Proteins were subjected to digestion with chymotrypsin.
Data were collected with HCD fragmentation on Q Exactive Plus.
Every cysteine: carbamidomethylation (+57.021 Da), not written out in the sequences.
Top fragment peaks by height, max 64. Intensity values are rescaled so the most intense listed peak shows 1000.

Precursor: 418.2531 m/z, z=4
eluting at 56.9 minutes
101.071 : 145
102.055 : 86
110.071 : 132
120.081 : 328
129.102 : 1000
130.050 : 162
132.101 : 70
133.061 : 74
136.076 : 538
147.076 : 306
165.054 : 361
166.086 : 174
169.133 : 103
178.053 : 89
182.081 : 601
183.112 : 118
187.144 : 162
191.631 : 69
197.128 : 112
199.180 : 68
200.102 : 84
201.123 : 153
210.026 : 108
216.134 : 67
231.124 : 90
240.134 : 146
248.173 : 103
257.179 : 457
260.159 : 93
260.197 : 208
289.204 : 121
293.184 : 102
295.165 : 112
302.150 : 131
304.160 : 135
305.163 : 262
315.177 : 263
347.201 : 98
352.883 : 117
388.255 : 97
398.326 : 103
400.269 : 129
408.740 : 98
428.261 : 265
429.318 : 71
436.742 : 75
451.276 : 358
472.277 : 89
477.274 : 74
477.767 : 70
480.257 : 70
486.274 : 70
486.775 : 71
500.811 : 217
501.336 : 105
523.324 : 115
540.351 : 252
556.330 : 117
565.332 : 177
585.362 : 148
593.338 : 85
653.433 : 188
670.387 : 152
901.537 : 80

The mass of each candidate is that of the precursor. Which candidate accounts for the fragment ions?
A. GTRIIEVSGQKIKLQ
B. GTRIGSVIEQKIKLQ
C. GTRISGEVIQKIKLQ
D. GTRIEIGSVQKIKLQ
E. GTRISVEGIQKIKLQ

Final answer: A, GTRIIEVSGQKIKLQ. The b and y ions that match come to 11 for A, 6 for B, 6 for C, 8 for D and 7 for E.

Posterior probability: 99%
Ion assignments: 451.276 y8²⁺, 147.076 y1, 428.261 b4, 315.177 b3, 500.811 y9²⁺, 565.332 y10²⁺, 130.050 y1-NH3, 670.387 b6, 101.071 immonium Q, 400.269 a4, 556.330 y10-H2O²⁺, 501.336 y4, 388.255 y3, 260.159 y2, 102.055 immonium E, 901.537 y8